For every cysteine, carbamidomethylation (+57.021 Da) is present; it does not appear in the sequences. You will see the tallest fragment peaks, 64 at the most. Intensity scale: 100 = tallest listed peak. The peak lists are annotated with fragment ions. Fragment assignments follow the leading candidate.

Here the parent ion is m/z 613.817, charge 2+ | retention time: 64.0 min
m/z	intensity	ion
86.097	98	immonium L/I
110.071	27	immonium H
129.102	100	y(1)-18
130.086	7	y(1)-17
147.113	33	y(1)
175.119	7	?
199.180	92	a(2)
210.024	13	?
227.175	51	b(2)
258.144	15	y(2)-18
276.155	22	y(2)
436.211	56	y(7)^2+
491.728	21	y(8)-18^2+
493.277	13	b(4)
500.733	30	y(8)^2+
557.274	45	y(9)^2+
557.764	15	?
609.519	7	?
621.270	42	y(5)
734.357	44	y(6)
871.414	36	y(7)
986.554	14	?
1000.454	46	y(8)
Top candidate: ILEHLTDEEK, strong, 85%
Bonds covered: 7 of 9

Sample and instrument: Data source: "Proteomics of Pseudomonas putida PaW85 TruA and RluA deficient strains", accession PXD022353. This sample is of Pseudomonas putida KT2440 origin. Sample conditions: strain: PaW85 (KT2440 isogenic); material: whole cells; genotype: truA deletion; medium: M9 glucose + casamino acids; time: mid-log phase. Enzyme used for proteolysis: trypsin. The data come from LTQ Orbitrap XL.